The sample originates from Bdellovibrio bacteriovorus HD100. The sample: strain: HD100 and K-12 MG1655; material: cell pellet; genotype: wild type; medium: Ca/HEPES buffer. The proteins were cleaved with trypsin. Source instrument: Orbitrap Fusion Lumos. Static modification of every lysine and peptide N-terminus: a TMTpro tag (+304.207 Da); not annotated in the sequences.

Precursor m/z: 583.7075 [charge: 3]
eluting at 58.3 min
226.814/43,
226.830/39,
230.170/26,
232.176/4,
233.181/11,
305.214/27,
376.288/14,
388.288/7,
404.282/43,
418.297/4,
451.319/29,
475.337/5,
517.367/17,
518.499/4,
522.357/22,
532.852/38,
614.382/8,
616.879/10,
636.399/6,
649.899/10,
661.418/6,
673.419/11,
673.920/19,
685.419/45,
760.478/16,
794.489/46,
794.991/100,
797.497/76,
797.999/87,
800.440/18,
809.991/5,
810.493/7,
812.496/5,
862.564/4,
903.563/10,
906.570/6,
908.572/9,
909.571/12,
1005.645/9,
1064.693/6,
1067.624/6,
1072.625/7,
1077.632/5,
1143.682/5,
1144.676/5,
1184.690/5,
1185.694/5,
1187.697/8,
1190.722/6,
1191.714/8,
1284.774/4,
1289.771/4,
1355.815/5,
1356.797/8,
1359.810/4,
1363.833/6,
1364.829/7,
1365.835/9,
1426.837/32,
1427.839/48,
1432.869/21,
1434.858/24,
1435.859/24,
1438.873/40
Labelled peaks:
m/z 451.319: y1
m/z 522.357: y2
m/z 685.419: y3
m/z 800.440: y4
m/z 616.879: y5^2+
m/z 673.419: y6^2+
m/z 404.282: b1
m/z 517.367: b2
m/z 475.337: b3^2+
m/z 1064.693: b4
m/z 532.852: b4^2+
m/z 614.382: b5^2+
m/z 649.899: b6^2+
m/z 376.288: a1
m/z 661.418: internal LKD
m/z 305.214: whole tag
m/z 673.920: y6^2+ M+1
Candidates:
#1 VLKDYAK, 0.99
Error: -0.6 ppm
Matched intensity: 28%
Taxon: Bdellovibrio bacteriovorus
Observed mass: 1748.101 Da
Residues the ladder does not order: none